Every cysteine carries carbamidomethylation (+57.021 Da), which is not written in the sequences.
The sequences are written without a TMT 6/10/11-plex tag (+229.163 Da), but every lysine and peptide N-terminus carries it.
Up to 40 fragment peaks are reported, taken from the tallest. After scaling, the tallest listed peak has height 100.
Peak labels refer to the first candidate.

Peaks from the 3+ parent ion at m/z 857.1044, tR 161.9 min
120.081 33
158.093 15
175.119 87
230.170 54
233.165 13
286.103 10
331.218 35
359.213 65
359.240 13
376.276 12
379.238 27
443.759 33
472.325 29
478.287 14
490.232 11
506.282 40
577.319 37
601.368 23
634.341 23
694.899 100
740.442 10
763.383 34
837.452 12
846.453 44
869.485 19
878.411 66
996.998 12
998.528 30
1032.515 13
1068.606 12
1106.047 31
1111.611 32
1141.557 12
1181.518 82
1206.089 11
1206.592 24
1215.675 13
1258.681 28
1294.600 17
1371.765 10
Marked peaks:
175.119,y1 +R
359.240,y3 +AL
472.325,y4 +I
601.368,y5 +E
379.238,y6(2+) +R
443.759,y7(2+) +E
694.899,y11(2+)
846.453,y14(2+) +TSD
996.998,y17(2+) +GED
1032.515,y18(2+) +A
359.213,b1 +E
506.282,b2 +F
577.319,b3 +A
634.341,b4 +G
763.383,b5 +E
878.411,b6 +D
1181.518,b9 +TSD
1294.600,b10 +L
1106.047,b17(2+)
1141.557,b18(2+) +A
158.093,y1-NH3
740.442,y6-NH3
869.485,y7-NH3
998.528,y8-NH3
1111.611,y9-NH3
1258.681,y10-NH3
1371.765,y11-NH3
837.452,y14-H2O(2+)
331.218,a1
478.287,a2
120.081,imm. F
230.170,intact tag
Candidate: EFAGEDTSDLFLEEREIALR
Conf.: very strong
Molecular formula: C110[13C]4H178N27[15N]O39 | Precursor error: +0.1 ppm | Matched intensity: 91% | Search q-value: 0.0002 | Protein: Exportin-1 (XPO1, O14980)

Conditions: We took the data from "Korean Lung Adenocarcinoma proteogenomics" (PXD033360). Sample origin: Homo sapiens. Conditions of this sample: material: lung tissue; clinical group: never-smoker lung adenocarcinoma without EGFR or ALK alteration; extract: tryptic peptides, high-pH reversed-phase fraction, global proteome; fraction: 10. The peptides come from proteins digested with trypsin. The mass spectrometer used was Q Exactive, with HCD as the fragmentation method.